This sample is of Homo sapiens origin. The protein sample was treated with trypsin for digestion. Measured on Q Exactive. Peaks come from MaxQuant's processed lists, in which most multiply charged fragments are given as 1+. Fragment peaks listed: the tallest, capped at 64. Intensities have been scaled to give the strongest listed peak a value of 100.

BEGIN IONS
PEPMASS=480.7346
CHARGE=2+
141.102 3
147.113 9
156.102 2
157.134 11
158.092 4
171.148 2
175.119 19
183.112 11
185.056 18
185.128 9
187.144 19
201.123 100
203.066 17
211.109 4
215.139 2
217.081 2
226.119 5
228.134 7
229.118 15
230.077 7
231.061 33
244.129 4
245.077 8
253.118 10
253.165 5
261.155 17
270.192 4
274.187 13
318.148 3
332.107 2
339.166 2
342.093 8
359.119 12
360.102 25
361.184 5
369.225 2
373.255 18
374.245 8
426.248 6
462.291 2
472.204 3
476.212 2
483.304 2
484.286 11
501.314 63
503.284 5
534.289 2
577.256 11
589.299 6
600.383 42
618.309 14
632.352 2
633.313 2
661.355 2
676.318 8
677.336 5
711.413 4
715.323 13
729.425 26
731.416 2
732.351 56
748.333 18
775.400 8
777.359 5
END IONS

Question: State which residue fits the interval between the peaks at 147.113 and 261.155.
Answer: Subtraction gives 114.042, which matches the residue mass of asparagine (N) (114.043).

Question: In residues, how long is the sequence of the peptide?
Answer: The peptide has 8 residues.

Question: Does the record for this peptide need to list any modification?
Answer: No, none to report.

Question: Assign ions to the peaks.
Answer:
m/z 147.11: y1
m/z 201.12: a2
m/z 211.11: b2-H2O
m/z 229.12: b2
m/z 244.13: y2-NH3
m/z 261.16: y2
m/z 359.12: internal NDE
m/z 472.20: internal LNDE
m/z 503.28: y4
m/z 618.31: y5
m/z 715.32: y6-NH3
m/z 732.35: y6

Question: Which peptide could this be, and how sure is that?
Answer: DLNDEINK
Est. probability: 0.99
Could also be: none close

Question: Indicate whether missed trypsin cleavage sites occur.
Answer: None were missed.

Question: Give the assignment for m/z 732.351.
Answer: m/z 732.351 represents y6, namely the last 6 residues (NDEINK), charge 1+.

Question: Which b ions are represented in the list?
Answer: b2.

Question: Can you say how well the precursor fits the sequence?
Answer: Theoretical m/z = 480.7353, thus error = -1.4 ppm.